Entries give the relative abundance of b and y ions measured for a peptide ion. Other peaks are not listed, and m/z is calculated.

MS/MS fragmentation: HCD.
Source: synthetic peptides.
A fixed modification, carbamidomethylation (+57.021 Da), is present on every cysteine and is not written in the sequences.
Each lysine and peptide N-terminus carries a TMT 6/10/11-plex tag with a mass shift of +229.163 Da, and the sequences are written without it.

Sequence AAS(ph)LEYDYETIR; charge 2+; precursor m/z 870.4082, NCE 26
175.119 = 470 (y1)
288.203 = 230 (y2)
301.207 = 400 (b1)
372.244 = 320 (b2)
389.251 = 290 (y3)
518.293 = 20 (y4)
681.357 = 999 (y5)
781.369 = 90 (b5)
796.384 = 90 (y6)
944.433 = 50 (b6)
959.447 = 200 (y7)
1059.460 = 140 (b7)
1088.490 = 110 (y8)
1201.573 = 200 (y9)
1368.572 = 20 (y10)

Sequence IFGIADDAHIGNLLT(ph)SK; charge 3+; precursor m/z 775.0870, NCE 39
343.254 = 999 (b1)
376.276 = 470 (y1)
463.308 = 460 (y2)
490.323 = 140 (b2)
547.344 = 280 (b3)
585.311 = 519 (b9++)
641.853 = 100 (b10++)
660.428 = 500 (b4)
670.364 = 100 (b11++)
727.385 = 230 (b12++)
731.465 = 110 (b5)
783.927 = 80 (b13++)
840.470 = 130 (b14++)
846.492 = 160 (b6)
961.519 = 749 (b7)
1032.556 = 859 (b8)
1041.554 = 40 (y7)
1169.615 = 40 (b9)

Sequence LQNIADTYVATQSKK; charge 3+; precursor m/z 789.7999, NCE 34
343.254 = 999 (b1)
376.276 = 999 (y1)
410.786 = 166 (y3++)
471.313 = 500 (b2)
474.816 = 333 (y4++)
525.340 = 500 (y5++)
560.858 = 500 (y6++)
585.356 = 500 (b3)
610.392 = 333 (y7++)
691.924 = 166 (y8++)
698.440 = 666 (b4)
742.448 = 999 (y9++)
769.477 = 333 (b5)
820.566 = 500 (y3)
835.480 = 500 (y11++)
884.504 = 833 (b6)
948.624 = 166 (y4)
949.043 = 333 (y13++)
985.552 = 333 (b7)
1013.073 = 333 (y14++)
1049.672 = 500 (y5)
1120.709 = 500 (y6)
1148.615 = 333 (b8)